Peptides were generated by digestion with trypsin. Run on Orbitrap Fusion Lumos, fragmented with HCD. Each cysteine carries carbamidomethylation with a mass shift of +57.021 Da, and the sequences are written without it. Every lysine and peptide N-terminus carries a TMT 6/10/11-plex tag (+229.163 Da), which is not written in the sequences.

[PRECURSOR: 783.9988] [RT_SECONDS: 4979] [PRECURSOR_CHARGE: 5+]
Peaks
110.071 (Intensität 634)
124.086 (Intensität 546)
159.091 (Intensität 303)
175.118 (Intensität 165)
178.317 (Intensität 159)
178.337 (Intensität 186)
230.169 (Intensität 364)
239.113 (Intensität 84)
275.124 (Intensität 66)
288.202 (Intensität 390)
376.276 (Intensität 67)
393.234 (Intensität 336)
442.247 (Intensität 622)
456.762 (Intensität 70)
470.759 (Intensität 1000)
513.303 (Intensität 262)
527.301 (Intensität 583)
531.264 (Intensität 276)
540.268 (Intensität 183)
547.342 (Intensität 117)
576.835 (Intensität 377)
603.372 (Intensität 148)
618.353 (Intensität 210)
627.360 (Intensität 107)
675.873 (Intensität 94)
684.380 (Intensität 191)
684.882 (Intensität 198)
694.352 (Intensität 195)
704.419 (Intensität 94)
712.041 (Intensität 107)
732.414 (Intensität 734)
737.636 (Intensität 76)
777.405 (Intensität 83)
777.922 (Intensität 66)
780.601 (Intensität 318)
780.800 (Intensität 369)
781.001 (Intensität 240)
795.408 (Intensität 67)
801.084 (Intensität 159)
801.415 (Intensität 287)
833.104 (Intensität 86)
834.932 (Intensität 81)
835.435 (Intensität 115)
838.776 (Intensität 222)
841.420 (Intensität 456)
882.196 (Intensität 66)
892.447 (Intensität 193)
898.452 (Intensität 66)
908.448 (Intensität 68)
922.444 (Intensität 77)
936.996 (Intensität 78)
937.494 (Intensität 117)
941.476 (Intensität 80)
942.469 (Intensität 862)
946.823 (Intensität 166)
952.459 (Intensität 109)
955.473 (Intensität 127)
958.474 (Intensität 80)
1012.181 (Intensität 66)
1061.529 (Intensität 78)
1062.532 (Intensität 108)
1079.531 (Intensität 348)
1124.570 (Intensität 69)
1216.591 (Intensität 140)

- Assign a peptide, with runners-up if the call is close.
  YPIEHGIITNWDDMEKIWHHTFYNELR
Estimated probability: 0.99

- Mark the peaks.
  m/z 110.07: immonium H
m/z 159.09: immonium W
m/z 175.12: y1
m/z 230.17: cleaved tag
m/z 239.11: HT internal
m/z 275.12: HH internal
m/z 288.20: y2
m/z 393.23: b1
m/z 531.26: y8-H2O++
m/z 540.27: y8++
m/z 576.84: b8++
m/z 603.37: b3
m/z 618.35: b9-H2O++
m/z 627.36: b9++
m/z 675.87: b10-NH3++
m/z 684.38: b10++
m/z 684.88: b10++ isotope
m/z 694.35: y5
m/z 704.42: a4
m/z 732.41: b4
m/z 780.60: precursor-NH3^5
m/z 780.80: precursor-NH3^5 isotope
m/z 781.00: precursor-NH3^5 2nd isotope
m/z 801.08: b16+++
m/z 801.42: b16+++ isotope
m/z 834.93: b12++
m/z 835.44: b12++ isotope
m/z 838.78: b17+++
m/z 841.42: y6
m/z 892.45: b13++
m/z 942.47: y7
m/z 1061.53: y8-H2O
m/z 1079.53: y8
m/z 1124.57: y15++
m/z 1216.59: y9

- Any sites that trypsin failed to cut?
  Total missed: 1 (after K16).

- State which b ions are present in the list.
  b1, b3, b4, b8, b9, b10, b12, b13, b16 and b17.

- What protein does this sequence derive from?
  Actin, alpha skeletal muscle (ACTA1, P68133), residues 71 to 97 (shared; other genes: 1).